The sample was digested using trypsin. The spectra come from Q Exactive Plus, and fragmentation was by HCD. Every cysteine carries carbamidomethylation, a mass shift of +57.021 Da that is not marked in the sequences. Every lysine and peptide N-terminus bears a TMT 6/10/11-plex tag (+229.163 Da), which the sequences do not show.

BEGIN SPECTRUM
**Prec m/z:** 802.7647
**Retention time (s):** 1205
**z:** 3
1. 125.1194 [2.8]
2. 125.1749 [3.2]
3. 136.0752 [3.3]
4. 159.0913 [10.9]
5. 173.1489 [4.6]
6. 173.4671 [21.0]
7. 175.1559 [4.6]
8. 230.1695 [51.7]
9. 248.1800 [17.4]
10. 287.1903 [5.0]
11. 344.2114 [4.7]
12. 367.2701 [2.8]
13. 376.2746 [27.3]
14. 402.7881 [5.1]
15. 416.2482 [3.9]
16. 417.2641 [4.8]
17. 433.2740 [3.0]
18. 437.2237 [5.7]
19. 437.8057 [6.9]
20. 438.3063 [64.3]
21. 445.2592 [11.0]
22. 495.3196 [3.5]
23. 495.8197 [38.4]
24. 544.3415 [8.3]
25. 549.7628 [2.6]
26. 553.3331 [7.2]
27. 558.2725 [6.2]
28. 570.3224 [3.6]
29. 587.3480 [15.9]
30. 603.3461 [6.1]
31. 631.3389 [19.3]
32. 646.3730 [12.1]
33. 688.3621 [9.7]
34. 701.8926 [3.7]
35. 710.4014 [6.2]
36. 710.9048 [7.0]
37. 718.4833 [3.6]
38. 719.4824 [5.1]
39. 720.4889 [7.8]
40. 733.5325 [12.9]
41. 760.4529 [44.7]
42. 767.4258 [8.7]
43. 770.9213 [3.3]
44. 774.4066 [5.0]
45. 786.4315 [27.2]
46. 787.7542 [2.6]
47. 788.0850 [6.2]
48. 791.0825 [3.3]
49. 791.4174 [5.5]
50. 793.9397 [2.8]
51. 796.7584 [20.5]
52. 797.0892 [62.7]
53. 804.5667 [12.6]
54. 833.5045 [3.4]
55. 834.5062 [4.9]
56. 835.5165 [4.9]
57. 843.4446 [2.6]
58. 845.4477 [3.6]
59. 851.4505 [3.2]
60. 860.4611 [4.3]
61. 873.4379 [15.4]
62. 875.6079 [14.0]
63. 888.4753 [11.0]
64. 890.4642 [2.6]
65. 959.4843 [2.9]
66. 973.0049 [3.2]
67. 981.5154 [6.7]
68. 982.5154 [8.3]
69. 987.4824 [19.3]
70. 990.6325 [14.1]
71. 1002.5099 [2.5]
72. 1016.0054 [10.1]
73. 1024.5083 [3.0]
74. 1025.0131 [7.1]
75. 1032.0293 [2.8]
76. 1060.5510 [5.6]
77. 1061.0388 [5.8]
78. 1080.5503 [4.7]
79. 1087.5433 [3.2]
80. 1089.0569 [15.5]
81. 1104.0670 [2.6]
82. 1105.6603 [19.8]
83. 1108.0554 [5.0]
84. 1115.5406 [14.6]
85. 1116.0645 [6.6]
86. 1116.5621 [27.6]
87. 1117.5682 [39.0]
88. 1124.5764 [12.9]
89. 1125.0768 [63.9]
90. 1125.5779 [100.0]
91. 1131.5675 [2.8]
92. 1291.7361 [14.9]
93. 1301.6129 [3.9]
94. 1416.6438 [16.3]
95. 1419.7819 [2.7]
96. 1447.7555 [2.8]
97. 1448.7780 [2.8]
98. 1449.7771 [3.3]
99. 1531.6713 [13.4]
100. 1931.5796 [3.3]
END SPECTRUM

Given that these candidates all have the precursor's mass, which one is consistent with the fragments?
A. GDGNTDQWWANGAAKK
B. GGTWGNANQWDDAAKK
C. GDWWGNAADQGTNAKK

B fits best. Match counts for b and y ions: 11 for A, 31 for B and 8 for C.

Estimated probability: 0.99
Assigned peaks: 159.09 is Imm-W | 230.17 is tag ion | 287.19 is b1 | 344.21 is b2 | 367.27 is y2++ | 376.27 is y1 | 402.79 is y3++ | 417.26 is a3 | 438.31 is y4++ | 445.26 is b3 | 495.82 is y5++ | 553.33 is y6++ | 603.35 is a4 | 631.34 is b4 | 646.37 is y7++ | 688.36 is b5 | 701.89 is y8-NH3++ | 710.40 is y8++ | 710.90 is y8++ iso1 | 733.53 is y2 | 767.43 is y9++ | 793.94 is y10-H2O++ | 796.76 is prec-H2O+++ | 797.09 is prec-NH3+++ | 804.57 is y3 | 845.45 is a7 | 851.45 is y11-NH3++ | 873.44 is b7 | 875.61 is y4 | 888.48 is y12++ | 959.48 is a8 | 973.00 is y13-NH3++ | 981.52 is y13++ | 987.48 is b8 | 990.63 is y5 | 1016.01 is b15++ | 1032.03 is y14++ | 1060.55 is y15++ | 1087.54 is a9 | 1105.66 is y6 | 1115.54 is b9 | 1291.74 is y7 | 1301.61 is b10 | 1416.64 is b11 | 1531.67 is b12